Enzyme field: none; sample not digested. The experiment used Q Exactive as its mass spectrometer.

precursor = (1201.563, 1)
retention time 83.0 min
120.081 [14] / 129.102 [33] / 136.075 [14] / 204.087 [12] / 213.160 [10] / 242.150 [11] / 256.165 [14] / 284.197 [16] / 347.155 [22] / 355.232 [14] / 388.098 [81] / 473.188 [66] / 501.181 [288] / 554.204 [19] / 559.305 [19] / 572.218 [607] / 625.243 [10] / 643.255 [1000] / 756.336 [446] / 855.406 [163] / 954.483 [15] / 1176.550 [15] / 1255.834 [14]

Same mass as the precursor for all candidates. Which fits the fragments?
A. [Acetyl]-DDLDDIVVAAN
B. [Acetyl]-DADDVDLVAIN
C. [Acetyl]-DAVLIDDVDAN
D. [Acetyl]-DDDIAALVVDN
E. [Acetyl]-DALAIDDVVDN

D: [Acetyl]-DDDIAALVVDN.

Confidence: firm, 99%
Assigned peaks:
- int(LV), 213.160
- int(IAA), 256.165
- int(ALV), 284.197
- y3, 347.155
- int(AALV), 355.232
- b3, 388.098
- a4, 473.188
- b4, 501.181
- b5-H2O, 554.204
- y5, 559.305
- b5, 572.218
- b6-H2O, 625.243
- b6, 643.255
- b7, 756.336
- b8, 855.406
- b9, 954.483